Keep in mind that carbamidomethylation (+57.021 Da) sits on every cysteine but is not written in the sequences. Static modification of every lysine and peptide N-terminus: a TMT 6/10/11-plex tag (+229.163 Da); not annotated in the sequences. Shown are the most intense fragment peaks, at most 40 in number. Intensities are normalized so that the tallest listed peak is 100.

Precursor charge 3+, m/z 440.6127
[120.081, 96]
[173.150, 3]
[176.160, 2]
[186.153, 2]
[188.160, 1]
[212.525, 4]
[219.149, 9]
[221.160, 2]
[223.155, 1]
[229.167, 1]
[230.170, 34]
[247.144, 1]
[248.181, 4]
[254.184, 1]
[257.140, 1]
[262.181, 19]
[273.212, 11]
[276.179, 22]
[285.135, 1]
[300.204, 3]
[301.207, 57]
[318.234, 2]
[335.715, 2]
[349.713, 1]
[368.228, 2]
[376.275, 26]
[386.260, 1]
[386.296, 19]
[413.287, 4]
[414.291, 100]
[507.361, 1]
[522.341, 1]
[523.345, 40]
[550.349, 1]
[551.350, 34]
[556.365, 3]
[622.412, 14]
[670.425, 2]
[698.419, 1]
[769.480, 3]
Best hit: ALHFVFK - near certain
PTMs: only the fixed ones; Mass error: -0.3 ppm; Bonds covered: 6 of 6; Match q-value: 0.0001; Taxon: Mus musculus; Precursor neutral mass: 1318.816 Da; Order not shown by the fragments: none
Ion assignments: imm F at 120.081; internal FV-CO at 219.149; whole tag at 230.170; internal FV at 247.144; internal HF-CO at 257.140; a1 at 273.212; b3^2 at 276.179; internal HF at 285.135; b1 at 301.207; b4^2 at 349.713; y1 at 376.275; a2 at 386.296; b2 at 414.291; y2 at 523.345; b3 at 551.350; y3 at 622.412; a4 at 670.425; b4 at 698.419; y4 at 769.480

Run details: This sample is of Mus musculus origin. Recorded for this sample: material: liver. The proteins were cleaved with trypsin. Measured on Q Exactive HF.